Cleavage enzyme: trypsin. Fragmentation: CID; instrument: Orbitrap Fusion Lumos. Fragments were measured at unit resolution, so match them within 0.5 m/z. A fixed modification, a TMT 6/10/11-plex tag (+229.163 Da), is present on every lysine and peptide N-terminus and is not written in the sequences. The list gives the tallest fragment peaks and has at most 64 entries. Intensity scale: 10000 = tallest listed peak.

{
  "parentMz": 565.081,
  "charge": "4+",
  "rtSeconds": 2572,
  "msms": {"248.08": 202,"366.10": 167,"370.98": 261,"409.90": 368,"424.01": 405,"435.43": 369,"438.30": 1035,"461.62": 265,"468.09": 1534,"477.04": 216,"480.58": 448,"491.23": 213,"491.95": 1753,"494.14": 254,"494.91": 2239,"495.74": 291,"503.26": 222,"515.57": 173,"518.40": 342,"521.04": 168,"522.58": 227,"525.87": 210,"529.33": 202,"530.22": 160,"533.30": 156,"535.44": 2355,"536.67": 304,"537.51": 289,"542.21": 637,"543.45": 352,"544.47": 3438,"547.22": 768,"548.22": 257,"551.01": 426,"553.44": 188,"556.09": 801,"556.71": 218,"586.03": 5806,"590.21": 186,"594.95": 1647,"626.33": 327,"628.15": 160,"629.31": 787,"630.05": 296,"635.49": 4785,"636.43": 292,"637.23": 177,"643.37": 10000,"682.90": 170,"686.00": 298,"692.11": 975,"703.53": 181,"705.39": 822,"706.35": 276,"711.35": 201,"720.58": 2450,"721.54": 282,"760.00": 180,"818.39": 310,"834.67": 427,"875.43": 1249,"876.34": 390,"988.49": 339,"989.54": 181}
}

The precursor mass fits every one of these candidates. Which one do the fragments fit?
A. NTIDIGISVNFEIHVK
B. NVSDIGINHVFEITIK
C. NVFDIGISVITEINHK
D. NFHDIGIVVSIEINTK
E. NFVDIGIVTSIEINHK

Candidate E: NFVDIGIVTSIEINHK.

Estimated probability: 99%
Explained peaks:
* 438.30 = b6++
* 491.23 = b2
* 491.95 = y6++
* 494.91 = b7++
* 535.44 = y7++ or b8-H2O++
* 544.47 = b8++
* 586.03 = y8++
* 594.95 = b9++
* 635.49 = y9++
* 692.11 = y10++
* 705.39 = b4
* 706.35 = b4 isotope
* 720.58 = y11++
* 818.39 = b5
* 834.67 = y13++
* 875.43 = b6
* 876.34 = b6 isotope
* 988.49 = b7
* 989.54 = b7 isotope